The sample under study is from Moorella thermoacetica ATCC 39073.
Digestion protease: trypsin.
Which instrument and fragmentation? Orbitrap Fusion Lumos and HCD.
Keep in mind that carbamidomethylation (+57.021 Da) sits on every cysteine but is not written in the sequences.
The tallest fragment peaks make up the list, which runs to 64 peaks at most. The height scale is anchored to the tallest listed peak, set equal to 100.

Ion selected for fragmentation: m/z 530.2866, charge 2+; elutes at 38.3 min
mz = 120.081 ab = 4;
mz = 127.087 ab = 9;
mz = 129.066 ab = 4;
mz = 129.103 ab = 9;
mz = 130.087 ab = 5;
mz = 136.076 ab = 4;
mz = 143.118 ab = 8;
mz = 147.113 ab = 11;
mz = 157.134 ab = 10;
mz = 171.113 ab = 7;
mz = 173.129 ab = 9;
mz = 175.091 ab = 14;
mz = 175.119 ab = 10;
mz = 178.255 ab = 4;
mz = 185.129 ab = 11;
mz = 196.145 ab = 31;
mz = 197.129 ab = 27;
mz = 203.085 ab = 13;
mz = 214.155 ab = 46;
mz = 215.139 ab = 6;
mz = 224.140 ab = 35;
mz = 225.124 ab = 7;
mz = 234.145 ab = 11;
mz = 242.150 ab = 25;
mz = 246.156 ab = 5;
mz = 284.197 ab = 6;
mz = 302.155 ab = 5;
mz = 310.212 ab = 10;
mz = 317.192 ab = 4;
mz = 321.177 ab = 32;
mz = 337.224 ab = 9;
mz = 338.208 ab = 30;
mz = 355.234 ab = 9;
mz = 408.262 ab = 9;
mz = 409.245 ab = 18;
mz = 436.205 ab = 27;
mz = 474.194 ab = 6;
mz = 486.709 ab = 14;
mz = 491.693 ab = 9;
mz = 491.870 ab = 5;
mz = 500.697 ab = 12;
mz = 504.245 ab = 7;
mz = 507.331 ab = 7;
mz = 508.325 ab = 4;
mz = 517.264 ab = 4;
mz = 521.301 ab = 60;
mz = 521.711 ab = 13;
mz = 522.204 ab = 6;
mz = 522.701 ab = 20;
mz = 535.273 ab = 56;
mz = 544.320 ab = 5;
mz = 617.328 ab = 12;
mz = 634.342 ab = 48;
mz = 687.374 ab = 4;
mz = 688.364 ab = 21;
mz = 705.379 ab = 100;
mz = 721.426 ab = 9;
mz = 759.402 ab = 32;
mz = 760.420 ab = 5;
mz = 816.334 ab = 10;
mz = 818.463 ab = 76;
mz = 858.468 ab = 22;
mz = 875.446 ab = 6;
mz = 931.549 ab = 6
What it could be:
- ALAELVNDSK | tentative, 55%
Matched peaks:
147.113  y1
234.145  y2
875.446  y8
185.129  b2
129.103  y1-H2O
130.087  y1-NH3
157.134  a2
Probable co-eluting peptide: QLIAVVDSSK (2+, m/z 530.31): b2 242.150, y3 321.177, b3 355.234, y4 436.205, y5 535.273, y6 634.342, y7 705.379, y8 818.463, y9 931.549